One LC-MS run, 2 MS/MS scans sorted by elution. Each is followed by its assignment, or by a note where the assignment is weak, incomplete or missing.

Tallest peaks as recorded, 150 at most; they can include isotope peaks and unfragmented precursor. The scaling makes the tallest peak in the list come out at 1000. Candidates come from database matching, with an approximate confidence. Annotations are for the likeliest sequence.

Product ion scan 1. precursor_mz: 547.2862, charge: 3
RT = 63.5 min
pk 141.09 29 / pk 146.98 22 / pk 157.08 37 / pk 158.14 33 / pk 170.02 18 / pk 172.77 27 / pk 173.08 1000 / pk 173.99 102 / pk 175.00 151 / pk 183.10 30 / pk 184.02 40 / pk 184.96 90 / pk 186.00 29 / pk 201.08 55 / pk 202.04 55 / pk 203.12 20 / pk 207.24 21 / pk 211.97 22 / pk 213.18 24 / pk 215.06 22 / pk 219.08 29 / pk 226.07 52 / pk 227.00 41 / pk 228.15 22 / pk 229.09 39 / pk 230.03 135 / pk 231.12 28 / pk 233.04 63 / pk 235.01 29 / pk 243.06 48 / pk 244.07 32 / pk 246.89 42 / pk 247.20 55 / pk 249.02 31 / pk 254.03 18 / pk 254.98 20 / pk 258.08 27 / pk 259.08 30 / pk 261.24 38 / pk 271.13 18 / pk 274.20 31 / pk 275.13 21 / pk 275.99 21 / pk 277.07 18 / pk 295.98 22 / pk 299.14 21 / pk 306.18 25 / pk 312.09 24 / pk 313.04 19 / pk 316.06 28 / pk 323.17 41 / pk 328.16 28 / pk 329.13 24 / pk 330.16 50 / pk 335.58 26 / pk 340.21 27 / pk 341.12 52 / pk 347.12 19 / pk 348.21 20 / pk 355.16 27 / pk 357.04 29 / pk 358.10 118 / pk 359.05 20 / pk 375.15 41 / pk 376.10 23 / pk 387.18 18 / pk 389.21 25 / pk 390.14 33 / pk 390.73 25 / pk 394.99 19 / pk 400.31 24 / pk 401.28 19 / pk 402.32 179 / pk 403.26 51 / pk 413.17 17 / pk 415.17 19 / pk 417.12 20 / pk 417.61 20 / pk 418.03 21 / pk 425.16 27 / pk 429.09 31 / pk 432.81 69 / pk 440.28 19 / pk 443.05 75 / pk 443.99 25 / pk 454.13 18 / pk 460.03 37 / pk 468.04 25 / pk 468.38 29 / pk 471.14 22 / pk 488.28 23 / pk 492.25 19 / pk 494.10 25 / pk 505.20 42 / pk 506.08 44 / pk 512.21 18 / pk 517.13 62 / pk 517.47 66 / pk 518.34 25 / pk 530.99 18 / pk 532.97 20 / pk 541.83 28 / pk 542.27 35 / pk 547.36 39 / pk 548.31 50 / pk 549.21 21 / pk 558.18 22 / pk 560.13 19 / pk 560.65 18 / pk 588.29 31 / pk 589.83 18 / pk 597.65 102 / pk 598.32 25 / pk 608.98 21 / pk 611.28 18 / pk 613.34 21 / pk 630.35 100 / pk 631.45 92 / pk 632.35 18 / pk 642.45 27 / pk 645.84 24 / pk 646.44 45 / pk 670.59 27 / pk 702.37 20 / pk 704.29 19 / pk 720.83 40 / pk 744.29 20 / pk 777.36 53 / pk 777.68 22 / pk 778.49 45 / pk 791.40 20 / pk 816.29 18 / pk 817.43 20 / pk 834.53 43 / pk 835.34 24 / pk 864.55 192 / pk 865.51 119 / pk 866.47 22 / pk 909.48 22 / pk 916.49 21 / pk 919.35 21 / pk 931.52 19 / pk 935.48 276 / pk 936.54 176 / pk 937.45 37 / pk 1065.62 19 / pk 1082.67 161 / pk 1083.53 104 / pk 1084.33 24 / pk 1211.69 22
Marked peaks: 173.08 (a2) | 175.00 (y1) | 201.08 (b2) | 274.20 (y2) | 402.32 (y3) | 403.26 (y3 isotope) | 429.09 (b4) | 558.18 (b5) | 597.65 (y10-H2O++ or y10-NH3++) | 630.35 (y5) | 864.55 (y7) | 865.51 (y7 isotope) | 935.48 (y8) | 936.54 (y8 isotope) | 1082.67 (y9) | 1083.53 (y9 isotope) | 1211.69 (y10)
ID: SLNNQ[+0.9840]FASFIDKVR
Probability: 60%
Not ruled out: SLN[+0.9840]NQFASFIDKVR 15%; SLNN[+0.9840]QFASFIDKVR 10%
These differ only in where the modification sits.
Source protein: Keratin, type II cytoskeletal 1 (KRT1, P04264)

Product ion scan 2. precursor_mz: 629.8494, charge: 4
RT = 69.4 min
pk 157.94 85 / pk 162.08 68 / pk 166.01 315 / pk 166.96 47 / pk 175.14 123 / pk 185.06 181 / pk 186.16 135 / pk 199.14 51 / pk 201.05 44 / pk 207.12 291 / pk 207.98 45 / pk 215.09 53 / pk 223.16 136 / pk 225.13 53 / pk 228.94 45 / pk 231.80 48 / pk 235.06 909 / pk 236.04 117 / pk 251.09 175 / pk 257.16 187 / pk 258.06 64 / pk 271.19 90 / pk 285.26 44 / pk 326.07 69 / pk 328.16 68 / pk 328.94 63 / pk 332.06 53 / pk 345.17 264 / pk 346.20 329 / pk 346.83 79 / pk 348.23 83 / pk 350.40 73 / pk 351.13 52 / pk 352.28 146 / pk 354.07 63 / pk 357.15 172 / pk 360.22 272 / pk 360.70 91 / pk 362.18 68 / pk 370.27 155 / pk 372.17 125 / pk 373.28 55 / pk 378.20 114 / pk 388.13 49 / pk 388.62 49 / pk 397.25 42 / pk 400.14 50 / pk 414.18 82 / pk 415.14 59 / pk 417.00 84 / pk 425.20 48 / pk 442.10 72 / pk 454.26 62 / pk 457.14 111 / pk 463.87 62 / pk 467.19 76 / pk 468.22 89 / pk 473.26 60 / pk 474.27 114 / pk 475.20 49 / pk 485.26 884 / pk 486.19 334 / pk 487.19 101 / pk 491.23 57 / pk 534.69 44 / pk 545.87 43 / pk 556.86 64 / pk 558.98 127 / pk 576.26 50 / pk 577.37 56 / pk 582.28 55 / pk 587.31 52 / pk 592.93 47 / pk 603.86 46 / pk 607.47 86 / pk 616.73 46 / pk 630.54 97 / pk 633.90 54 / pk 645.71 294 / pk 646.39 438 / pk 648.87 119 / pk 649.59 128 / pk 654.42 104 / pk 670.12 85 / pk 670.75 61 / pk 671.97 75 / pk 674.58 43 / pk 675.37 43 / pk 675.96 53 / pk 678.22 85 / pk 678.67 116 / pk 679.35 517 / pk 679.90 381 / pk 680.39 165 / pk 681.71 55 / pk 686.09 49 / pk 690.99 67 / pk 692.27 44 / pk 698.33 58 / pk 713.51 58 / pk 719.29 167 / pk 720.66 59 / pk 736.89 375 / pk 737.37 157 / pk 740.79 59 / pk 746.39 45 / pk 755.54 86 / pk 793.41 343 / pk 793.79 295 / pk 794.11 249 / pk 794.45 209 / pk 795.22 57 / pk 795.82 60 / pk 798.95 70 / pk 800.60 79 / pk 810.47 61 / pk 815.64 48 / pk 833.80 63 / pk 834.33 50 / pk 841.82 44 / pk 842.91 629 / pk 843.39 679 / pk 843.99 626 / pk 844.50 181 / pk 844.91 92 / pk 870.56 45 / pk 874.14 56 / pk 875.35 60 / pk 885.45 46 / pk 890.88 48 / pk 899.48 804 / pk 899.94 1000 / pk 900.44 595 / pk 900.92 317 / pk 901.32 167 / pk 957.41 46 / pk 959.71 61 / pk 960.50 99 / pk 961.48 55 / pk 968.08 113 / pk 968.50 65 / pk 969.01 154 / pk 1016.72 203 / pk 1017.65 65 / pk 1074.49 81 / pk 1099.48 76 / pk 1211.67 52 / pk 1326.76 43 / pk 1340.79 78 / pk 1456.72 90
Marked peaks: 175.14 (y1) | 257.16 (b3) | 271.19 (y2-NH3) | 345.17 (y3) | 352.28 (b4-H2O) | 360.22 (b7++) | 370.27 (b4) | 417.00 (b8++) | 468.22 (b5-NH3) | 474.27 (y4) | 475.20 (y4 isotope) | 485.26 (b5) | 486.19 (b5 isotope) | 558.98 (y10++) | 582.28 (b6) | 587.31 (y5) | 678.22 (y18+++) | 679.35 (y12++) | 719.29 (b7) | 736.89 (y13++) | 793.41 (y14++) | 843.39 (y15++) | 899.94 (y16++) | 960.50 (y9) | 961.48 (y9 isotope) | 968.08 (y17++) | 1016.72 (y18++) | 1074.49 (y19++)
ID: AGKLDPHLVLDQLRCNGVLEGIR
Probability: 99%
Molecular formula: C109H186N34O32S | Mass error: -0.3 ppm | Order not fixed by the main ion series: A1-K3, Q12-L13, C15-V18, G21-I22

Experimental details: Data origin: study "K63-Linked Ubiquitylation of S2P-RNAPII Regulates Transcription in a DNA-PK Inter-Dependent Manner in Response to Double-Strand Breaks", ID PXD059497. The biological material was derived from Homo sapiens. The sample: strain: U2OS; material: cell lysate immunoprecipitate; treatment: untreated control; antibody: control IgG; extract: immunoprecipitation, on-bead digestion. Proteolysis was carried out with trypsin. Which instrument and fragmentation? Orbitrap Fusion Lumos and HCD. Fragment tolerance: 0.5 m/z.